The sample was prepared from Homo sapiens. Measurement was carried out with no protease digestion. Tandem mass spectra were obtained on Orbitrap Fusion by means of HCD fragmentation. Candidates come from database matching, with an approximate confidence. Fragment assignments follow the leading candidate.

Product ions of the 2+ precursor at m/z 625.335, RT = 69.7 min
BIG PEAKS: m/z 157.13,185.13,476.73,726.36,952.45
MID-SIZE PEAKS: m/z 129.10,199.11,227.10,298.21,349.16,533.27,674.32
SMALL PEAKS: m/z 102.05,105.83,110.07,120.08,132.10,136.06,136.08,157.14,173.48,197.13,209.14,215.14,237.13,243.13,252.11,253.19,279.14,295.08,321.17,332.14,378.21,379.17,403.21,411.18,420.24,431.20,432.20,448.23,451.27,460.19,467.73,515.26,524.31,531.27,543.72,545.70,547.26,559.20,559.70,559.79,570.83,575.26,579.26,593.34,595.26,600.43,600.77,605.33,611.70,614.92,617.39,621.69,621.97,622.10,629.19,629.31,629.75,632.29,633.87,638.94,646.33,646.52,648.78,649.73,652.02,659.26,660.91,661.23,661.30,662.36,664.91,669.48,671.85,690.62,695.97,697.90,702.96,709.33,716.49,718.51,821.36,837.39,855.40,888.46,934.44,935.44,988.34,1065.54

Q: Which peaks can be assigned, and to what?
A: y1 at 132.10, y2 at 279.14, y3 at 378.21, y4 at 515.26, y5 at 629.31, y6 at 726.36, y7 at 855.40, y8 at 952.45, y8^2 at 476.73, y9 at 1065.54, y9^2 at 533.27, b2 at 185.13, b3 at 298.21, b5 at 524.31, b10^2 at 559.79, y2-CH4SO at 215.14, y4-CH4SO at 451.27, y6-CH4SO at 662.36, y6-NH3 at 709.33, y7-H2O at 837.39, y8-CH4SO at 888.46, y8-H2O at 934.44, y8-H2O^2 at 467.73, a2 at 157.13, prec-CH4SO^2 at 593.34, PE-CO internal at 199.11, HV-CO internal at 209.14, PE internal at 227.10, HV internal at 237.13, NH internal at 252.11, PNH internal at 349.16, PNHV internal at 448.23, PEPNH internal at 575.26, PNHVM(+15.99) internal at 595.26, PEPNHV internal at 674.32, imm. E at 102.05, imm. H at 110.07, y8-H2O isotope at 935.44

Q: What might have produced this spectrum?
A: ALLPEPNHVM(+15.99)L
Estimated probability: 0.99

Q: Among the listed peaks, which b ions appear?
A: b2, b3, b5 and b10.